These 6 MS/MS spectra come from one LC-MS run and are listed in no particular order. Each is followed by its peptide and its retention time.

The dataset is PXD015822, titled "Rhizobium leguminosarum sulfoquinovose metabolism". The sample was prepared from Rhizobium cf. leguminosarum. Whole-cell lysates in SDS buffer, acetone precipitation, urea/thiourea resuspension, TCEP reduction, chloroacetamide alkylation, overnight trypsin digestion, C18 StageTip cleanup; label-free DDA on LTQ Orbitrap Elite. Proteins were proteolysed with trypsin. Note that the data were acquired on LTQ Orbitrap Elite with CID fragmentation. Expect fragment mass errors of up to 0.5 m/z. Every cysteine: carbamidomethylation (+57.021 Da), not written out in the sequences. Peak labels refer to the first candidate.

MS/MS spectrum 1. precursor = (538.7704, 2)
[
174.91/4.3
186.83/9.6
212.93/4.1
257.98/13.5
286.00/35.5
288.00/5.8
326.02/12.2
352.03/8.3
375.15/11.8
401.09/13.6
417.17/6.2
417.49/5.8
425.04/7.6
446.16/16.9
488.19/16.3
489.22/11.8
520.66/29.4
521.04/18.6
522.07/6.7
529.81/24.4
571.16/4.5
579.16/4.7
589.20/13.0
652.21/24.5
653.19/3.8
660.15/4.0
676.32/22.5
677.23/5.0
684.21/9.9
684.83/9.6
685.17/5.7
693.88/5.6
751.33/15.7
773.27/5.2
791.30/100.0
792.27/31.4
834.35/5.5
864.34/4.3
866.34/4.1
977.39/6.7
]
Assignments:
m/z 174.91: y1
m/z 257.98: a2
m/z 286.00: b2
m/z 288.00: y2
m/z 401.09: b3
m/z 417.17: y3
m/z 488.19: y4
m/z 529.81: precursor-H2O^2
m/z 589.20: b5 or y5
m/z 660.15: b6
m/z 676.32: y6
m/z 677.23: y6 isotope
m/z 773.27: y7-H2O
m/z 791.30: y7
m/z 792.27: y7 isotope
m/z 977.39: y8
Best hit: VWDSTAELR
Match confidence: very strong, 99%
Recorded at 39.6 min

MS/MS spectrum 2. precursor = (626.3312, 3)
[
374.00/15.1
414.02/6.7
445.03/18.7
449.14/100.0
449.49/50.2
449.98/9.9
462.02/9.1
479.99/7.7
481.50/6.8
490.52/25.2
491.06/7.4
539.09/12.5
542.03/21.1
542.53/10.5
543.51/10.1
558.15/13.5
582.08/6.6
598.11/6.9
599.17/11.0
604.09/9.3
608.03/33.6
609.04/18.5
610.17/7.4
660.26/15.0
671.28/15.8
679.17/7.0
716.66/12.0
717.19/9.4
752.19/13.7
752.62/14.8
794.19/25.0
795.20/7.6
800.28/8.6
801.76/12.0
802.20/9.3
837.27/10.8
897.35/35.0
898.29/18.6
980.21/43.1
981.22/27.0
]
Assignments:
m/z 374.00: y4
m/z 445.03: y5
m/z 449.14: y9^2
m/z 481.50: b8-H2O^2
m/z 490.52: b8^2
m/z 539.09: b9^2
m/z 542.03: y10^2
m/z 558.15: y6
m/z 604.09: b10^2
m/z 660.26: b11^2
m/z 671.28: y7
m/z 679.17: b6
m/z 716.66: b12^2
m/z 752.19: b13^2
m/z 794.19: b7
m/z 795.20: b7 isotope
m/z 800.28: y8
m/z 801.76: b14^2
m/z 837.27: b15^2
m/z 897.35: y9
m/z 898.29: y9 isotope
m/z 980.21: b8
m/z 981.22: b8 isotope
Best hit: LHAEDIDWPELLAVAGK
Match confidence: very strong, 99%
Recorded at 95.8 min

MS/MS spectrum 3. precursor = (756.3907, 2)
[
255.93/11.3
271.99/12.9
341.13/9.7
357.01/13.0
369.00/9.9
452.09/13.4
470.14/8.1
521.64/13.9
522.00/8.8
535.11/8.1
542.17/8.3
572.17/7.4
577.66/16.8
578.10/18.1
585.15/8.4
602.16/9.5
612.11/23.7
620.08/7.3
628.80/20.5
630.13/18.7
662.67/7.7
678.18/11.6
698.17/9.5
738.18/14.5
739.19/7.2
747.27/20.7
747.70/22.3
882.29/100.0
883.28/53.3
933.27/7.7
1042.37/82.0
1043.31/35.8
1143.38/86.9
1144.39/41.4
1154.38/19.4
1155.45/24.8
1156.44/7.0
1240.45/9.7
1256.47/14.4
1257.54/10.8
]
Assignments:
m/z 255.93: b3
m/z 341.13: a4
m/z 369.00: b4
m/z 452.09: b5-H2O
m/z 470.14: b5
m/z 521.64: y9^2
m/z 535.11: y5
m/z 572.17: y10^2
m/z 602.16: a6
m/z 612.11: b6-H2O
m/z 628.80: y11^2
m/z 630.13: b6
m/z 678.18: y12^2
m/z 698.17: y6
m/z 747.27: precursor-H2O^2
m/z 882.29: y8
m/z 883.28: y8 isotope
m/z 1042.37: y9
m/z 1043.31: y9 isotope
m/z 1143.38: y10
m/z 1144.39: y10 isotope
m/z 1256.47: y11
m/z 1257.54: y11 isotope
Best hit: VGVITCPSYSSLTK
Match confidence: very strong, 99%
Recorded at 53.8 min

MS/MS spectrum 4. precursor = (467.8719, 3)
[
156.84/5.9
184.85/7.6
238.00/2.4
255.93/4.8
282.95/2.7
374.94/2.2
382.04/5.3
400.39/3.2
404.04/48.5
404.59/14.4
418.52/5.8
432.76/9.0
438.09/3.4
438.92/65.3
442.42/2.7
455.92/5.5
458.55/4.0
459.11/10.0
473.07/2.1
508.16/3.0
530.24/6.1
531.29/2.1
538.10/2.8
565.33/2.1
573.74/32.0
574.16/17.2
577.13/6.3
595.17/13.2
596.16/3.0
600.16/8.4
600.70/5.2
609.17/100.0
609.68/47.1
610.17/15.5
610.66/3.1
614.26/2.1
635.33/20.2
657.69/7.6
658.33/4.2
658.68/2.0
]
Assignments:
m/z 184.85: b2
m/z 238.00: b3-H2O
m/z 255.93: b3
m/z 404.04: y7^2
m/z 432.76: b9^2
m/z 438.92: y12^3
m/z 459.11: b10-H2O^2
m/z 530.24: y9^2
m/z 538.10: y4
m/z 573.74: y10^2
m/z 577.13: b6-H2O
m/z 595.17: b6
m/z 596.16: b6 isotope
m/z 600.16: y11-H2O^2
m/z 609.17: y11^2
m/z 614.26: b12^2
m/z 657.69: y12^2
Best hit: SPASDHPGDAYER
Match confidence: very strong, 99%
Recorded at 17.8 min

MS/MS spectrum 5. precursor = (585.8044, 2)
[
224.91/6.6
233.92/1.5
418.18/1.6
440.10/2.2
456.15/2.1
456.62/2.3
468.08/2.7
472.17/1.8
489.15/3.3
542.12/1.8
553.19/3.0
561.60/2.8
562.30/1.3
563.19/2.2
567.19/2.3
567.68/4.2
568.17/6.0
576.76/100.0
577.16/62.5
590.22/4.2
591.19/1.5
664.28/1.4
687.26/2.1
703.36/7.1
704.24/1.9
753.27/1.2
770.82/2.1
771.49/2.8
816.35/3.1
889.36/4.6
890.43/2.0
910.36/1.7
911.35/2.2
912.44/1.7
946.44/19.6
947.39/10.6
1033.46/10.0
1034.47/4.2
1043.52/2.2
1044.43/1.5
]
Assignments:
m/z 224.91: b2
m/z 418.18: y4
m/z 440.10: a4
m/z 468.08: b4
m/z 489.15: y5
m/z 553.19: a5
m/z 563.19: b5-H2O
m/z 576.76: precursor-H2O^2
m/z 590.22: y6
m/z 591.19: y6 isotope
m/z 703.36: y7
m/z 704.24: y7 isotope
m/z 753.27: b7
m/z 889.36: y8
m/z 890.43: y8 isotope
m/z 946.44: y9
m/z 947.39: y9 isotope
m/z 1033.46: y10
m/z 1034.47: y10 isotope
Best hit: HSGWLTAATAR
Match confidence: very strong, 99%
Recorded at 31.3 min

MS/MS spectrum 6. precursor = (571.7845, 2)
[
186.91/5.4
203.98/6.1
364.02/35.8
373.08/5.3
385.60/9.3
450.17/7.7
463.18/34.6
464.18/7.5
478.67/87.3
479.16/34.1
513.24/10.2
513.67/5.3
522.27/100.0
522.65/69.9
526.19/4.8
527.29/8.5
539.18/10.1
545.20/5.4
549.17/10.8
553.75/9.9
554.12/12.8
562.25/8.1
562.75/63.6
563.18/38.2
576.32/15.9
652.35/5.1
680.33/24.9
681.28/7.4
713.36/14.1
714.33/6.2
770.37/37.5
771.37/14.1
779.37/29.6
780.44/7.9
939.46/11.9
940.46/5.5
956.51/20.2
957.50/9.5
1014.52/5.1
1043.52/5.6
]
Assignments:
m/z 203.98: y2
m/z 364.02: y3
m/z 373.08: b4
m/z 385.60: y7^2
m/z 450.17: y8^2
m/z 463.18: y4
m/z 464.18: y4 isotope
m/z 478.67: y9^2
m/z 513.24: y10-H2O^2
m/z 522.27: y10^2
m/z 549.17: b6-H2O
m/z 562.75: precursor-H2O^2
m/z 576.32: y5
m/z 652.35: a7
m/z 680.33: b7
m/z 681.28: b7 isotope
m/z 713.36: y6
m/z 714.33: y6 isotope
m/z 770.37: y7
m/z 771.37: y7 isotope
m/z 779.37: b8
m/z 780.44: b8 isotope
m/z 939.46: b9
m/z 940.46: b9 isotope
m/z 956.51: y9
m/z 957.50: y9 isotope
m/z 1043.52: y10
Best hit: VSGEGHIVCGK
Match confidence: very strong, 99%
Recorded at 18.3 min